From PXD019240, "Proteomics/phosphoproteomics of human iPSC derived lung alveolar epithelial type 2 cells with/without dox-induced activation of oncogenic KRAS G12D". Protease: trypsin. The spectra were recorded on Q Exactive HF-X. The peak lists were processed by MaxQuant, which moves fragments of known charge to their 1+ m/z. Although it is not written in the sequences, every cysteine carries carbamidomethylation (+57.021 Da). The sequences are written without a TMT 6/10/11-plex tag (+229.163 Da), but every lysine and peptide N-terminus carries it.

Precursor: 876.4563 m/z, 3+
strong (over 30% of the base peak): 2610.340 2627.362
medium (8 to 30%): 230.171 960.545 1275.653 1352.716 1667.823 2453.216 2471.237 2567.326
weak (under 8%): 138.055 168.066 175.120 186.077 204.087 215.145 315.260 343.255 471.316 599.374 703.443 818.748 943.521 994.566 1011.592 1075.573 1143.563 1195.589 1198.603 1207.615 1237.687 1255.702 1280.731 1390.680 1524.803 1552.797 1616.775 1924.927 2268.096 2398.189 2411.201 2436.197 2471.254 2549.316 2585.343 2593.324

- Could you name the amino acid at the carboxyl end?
  Arginine (R)

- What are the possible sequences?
  LQQQQRPEDAEDGAEGGGKR
Probability: 0.99

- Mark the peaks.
  y1 at 175.12, tag ion at 230.17, a1 at 315.26, b1 at 343.26, b2 at 471.32, b3 at 599.37, y5 at 703.44, y8-NH3 at 943.52, y8 at 960.55, b6-NH3 at 994.57, b6 at 1011.59, y9 at 1075.57, b8 at 1237.69, y11 at 1275.65, b9 at 1352.72, y12 at 1390.68, a11 at 1524.80, b11 at 1552.80, y14 at 1616.78, b12 at 1667.82, b15 at 1924.93, y19-NH3 at 2268.10, precursor at 2627.36